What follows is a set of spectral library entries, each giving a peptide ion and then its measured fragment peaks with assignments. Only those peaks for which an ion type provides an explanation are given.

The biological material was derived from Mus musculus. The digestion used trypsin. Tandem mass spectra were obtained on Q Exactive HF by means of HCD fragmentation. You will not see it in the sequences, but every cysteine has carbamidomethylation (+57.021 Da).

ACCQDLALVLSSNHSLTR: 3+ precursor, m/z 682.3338
-----
'101.071' '13' imm Q
'110.071' '31' imm H
'133.043' '61' imm C(cam)
'157.133' '12' internal-LA-CO
'158.092' '6' y1-NH3
'173.128' '24' internal-LS-CO
'175.118' '25' y1
'183.112' '18' internal-LS-H2O
'185.128' '20' internal-LA
'185.164' '17' internal-LV-CO
'187.144' '17' internal-LT-CO
'197.128' '8' internal-LT-H2O
'201.123' '20' internal-LS
'202.082' '5' internal-SN
'204.080' '37' a2
'213.159' '13' internal-LV
'215.137' '7' internal-LT
'225.097' '6' internal-HS
'229.117' '22' internal-DL
'232.074' '59' b2
'244.093' '14' internal-QD
'276.166' '8' y2
'284.196' '9' internal-ALV
'289.095' '29' internal-CQ
'298.212' '9' internal-LAL
'300.155' '32' internal-DLA
'321.067' '9' internal-CC
'357.177' '10' internal-QDL
'389.251' '6' y3
'392.104' '6' b3
'404.122' '41' internal-CQD
'413.237' '15' internal-DLAL
'428.212' '9' internal-QDLA
'451.225' '14' y8²⁺
'476.281' '20' y4
'507.768' '20' y9²⁺
'517.205' '10' internal-CQDL
'557.303' '13' y10²⁺
'613.341' '14' y5
'649.361' '9' y12²⁺
'705.905' '5' y13²⁺
'727.384' '15' y6
'748.272' '6' b6
'814.414' '32' y7
'819.305' '5' b7
'883.436' '6' y8-H2O
'884.425' '12' y8-NH3
'901.446' '91' y8
'996.516' '7' y9-H2O
'997.510' '7' y9-NH3
'1014.530' '100' y9
'1113.598' '63' y10
'1226.683' '28' y11
'1297.719' '19' y12
-----
Conf.: very strong

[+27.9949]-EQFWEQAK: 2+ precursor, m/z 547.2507
-----
'101.071' '50' imm Q
'102.055' '28' imm E
'120.081' '100' imm F
'129.102' '57' y1-H2O
'130.050' '26' a1
'130.086' '37' y1-NH3
'147.113' '56' y1
'158.045' '90' b1
'159.091' '86' imm W
'200.103' '8' internal-QA
'200.139' '10' y2-H2O
'201.123' '14' y2-NH3
'218.149' '50' y2
'258.108' '22' a2
'268.092' '45' b2-H2O
'286.102' '86' b2
'288.134' '7' internal-WE-CO
'306.159' '14' internal-FW-CO
'311.134' '7' internal-EQA-H2O
'316.128' '17' internal-WE
'328.197' '28' y3-H2O
'329.144' '5' internal-EQA
'329.179' '39' y3-NH3
'334.154' '21' internal-FW
'346.208' '25' y3
'415.160' '7' b3-H2O
'433.170' '6' b3
'444.188' '14' internal-WEQ
'457.240' '35' y4-H2O
'463.197' '5' internal-FWE
'475.251' '52' y4
'515.221' '6' internal-WEQA
'644.299' '7' y5-NH3
'661.329' '57' y5
'730.283' '5' b5-H2O
'808.394' '25' y6
-----
Conf.: strong

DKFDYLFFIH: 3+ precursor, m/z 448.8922
-----
'110.071' '37' imm H
'120.080' '66' imm F
'136.075' '36' imm Y
'156.076' '100' y1
'226.118' '8' b2-H2O
'233.164' '6' internal-LF-CO
'244.128' '5' b2
'251.102' '3' internal-DY-CO
'251.149' '5' y2-H2O
'261.158' '4' internal-LF
'263.101' '4' internal-FD
'267.148' '13' internal-FF-CO
'269.160' '19' y2
'279.096' '1' internal-DY
'295.141' '9' internal-FF
'373.186' '5' b3-H2O
'391.196' '6' b3
'416.228' '7' y3
'426.165' '3' internal-FDY
'488.209' '2' b4-H2O
'506.223' '11' b4
'554.258' '2' internal-KFDY
'563.295' '7' y4
'641.287' '3' a5
'669.284' '6' b5
-----
Conf.: very strong

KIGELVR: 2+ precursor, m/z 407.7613
-----
'101.107' '7' a1
'102.055' '5' imm E
'112.087' '5' imm R-NH3
'158.092' '13' y1-NH3
'175.119' '58' y1
'214.191' '5' a2
'224.175' '5' b2-H2O
'225.159' '4' b2-NH3
'242.186' '5' b2
'257.160' '12' y2-NH3
'274.187' '5' y2
'300.155' '21' internal-IGE
'370.246' '4' y3-NH3
'387.271' '14' y3
'399.246' '2' precursor-NH3²⁺
'413.239' '3' internal-IGEL
'516.313' '2' y4
'556.313' '4' y5-NH3
'573.334' '100' y5
'669.392' '2' y6-NH3
'686.418' '63' y6
-----
Conf.: strong

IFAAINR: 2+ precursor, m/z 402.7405
-----
'112.087' '4' imm R-NH3
'115.086' '3' internal-AA-CO
'120.081' '100' imm F
'143.081' '3' internal-AA
'157.133' '3' internal-AI-CO
'158.092' '8' y1-NH3
'175.119' '28' y1
'185.128' '3' internal-AI
'191.118' '8' internal-FA-CO
'200.138' '1' internal-IN-CO
'219.112' '11' internal-FA
'228.133' '4' internal-IN
'233.164' '42' a2
'256.166' '4' internal-AAI
'261.159' '11' b2
'272.135' '27' y2-NH3
'289.161' '5' y2
'290.149' '11' internal-FAA
'456.254' '3' y4-NH3
'473.282' '21' y4
'527.294' '5' y5-NH3
'544.319' '81' y5
'691.387' '38' y6
-----
Conf.: very strong